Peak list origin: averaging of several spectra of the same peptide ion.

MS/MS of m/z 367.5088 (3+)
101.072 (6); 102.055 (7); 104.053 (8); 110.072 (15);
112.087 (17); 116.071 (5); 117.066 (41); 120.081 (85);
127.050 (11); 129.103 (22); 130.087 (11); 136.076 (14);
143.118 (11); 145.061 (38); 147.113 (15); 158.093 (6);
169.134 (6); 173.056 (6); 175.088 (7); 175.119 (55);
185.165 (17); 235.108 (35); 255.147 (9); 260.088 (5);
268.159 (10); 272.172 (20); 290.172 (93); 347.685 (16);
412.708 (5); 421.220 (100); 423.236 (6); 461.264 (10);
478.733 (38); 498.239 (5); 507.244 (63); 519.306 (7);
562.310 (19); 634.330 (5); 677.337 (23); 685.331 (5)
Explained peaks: {"y1 +R": 175.12, "y4(2+) +TFR": 290.17, "y5(2+) +D": 347.69, "y6(2+) +F": 421.22, "y7(2+) +D": 478.73, "y8(2+) +G": 507.24, "b2 +SG": 145.06, "b3 +D": 260.09, "y1-NH3": 158.09, "y3-NH3": 461.26, "y4-NH3": 562.31, "y5-NH3": 677.34, "y6-NH3(2+)": 412.71, "y8-H2O(2+)": 498.24, "b2-H2O": 127.05, "a2": 117.07, "internal-GD": 173.06, "immonium R-NH3": 112.09, "immonium F": 120.08}
Shortlist:
* SGDFDTFRR (very high, 99%)
Share of listed intensity explained: 73%; Bond coverage: 6 of 8; From protein: Transcription termination/antitermination protein NusA (nusA, P0AFF6); Location: 53-61; Protein's organism: Escherichia coli; Residues the ladder does not order: T6-R8

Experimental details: The sample analysed here came from Escherichia coli. The data were collected using HCD fragmentation.